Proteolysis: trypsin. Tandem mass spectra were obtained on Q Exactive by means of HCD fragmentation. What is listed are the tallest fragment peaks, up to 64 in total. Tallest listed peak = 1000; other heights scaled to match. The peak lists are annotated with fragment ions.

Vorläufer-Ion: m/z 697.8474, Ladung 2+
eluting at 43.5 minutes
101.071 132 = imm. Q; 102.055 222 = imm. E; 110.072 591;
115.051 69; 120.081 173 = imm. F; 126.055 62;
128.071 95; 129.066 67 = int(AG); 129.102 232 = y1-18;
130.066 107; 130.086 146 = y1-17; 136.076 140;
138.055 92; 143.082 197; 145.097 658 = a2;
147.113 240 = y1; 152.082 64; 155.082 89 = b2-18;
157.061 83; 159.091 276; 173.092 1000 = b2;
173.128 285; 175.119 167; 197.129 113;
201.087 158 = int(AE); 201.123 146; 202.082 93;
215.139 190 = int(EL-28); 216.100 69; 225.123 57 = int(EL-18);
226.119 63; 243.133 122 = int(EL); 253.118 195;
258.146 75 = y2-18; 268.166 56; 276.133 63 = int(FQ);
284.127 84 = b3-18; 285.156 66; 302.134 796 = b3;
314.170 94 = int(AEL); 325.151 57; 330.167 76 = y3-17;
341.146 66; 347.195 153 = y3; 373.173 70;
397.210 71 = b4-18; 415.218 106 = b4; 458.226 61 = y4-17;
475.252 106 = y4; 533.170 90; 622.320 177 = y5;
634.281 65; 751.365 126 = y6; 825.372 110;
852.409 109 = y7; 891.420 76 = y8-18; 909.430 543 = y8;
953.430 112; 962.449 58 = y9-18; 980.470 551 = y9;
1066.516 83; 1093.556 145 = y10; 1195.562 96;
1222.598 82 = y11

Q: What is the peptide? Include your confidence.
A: TAELAGTEFQAEK (very high)

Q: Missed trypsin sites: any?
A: Zero missed sites.

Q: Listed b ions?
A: b2, b3 and b4.